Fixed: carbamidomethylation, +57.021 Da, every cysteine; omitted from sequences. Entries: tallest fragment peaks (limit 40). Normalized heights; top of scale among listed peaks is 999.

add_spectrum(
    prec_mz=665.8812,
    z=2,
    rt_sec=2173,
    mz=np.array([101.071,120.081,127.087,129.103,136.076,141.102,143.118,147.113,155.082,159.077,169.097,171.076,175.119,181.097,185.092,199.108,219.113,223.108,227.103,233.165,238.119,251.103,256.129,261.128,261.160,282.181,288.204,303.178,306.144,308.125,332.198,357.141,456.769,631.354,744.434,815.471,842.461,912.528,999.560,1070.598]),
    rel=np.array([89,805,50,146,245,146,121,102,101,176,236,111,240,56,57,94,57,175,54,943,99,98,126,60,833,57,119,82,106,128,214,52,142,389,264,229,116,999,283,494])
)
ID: LFASPAISQLQR - 99%
Modifications: none; Chemical formula: C60H99N17O17; Calculated monoisotopic mass: 1329.7405 Da; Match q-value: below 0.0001; Taxon: Felis catus; Residues whose order the peaks leave open: L1-F2, S8-L10
Assignments: 101.071: imm(Q), 120.081: imm(F), 141.102: int PA-CO, 159.077: int AS, 169.097: int PA, 175.119: y1, 185.092: int SP, 219.113: int FA, 233.165: a2, 238.119: int ASP-H2O, 256.129: int ASP, 261.160: b2, 282.181: int PAI, 303.178: y2, 306.144: int FAS, 332.198: b3, 456.769: y8 2+, 631.354: y5, 744.434: y6, 815.471: y7, 912.528: y8, 999.560: y9, 1070.598: y10

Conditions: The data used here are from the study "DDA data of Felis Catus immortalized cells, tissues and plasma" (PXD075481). Sample organism: Felis catus. Resource study building a PeptideAtlas of the domestic cat proteome from immortalized feline cell lines, several tissues and serum using DDA proteomics. Tissues come from a single healthy cat, acquired as technical replicate runs; the aim is identification coverage, not comparison between groups. Tissue homogenized in 8 M urea, reduced (TCEP), alkylated (iodoacetamide), trypsin digested, C18 cleaned; nanoLC DDA on Q Exactive HF, mostly 4 h gradients, three replicate runs per tissue. The sample: material: brain tissue; health: healthy. Proteolysis: trypsin. MS instrument: Q Exactive HF | fragmentation: HCD.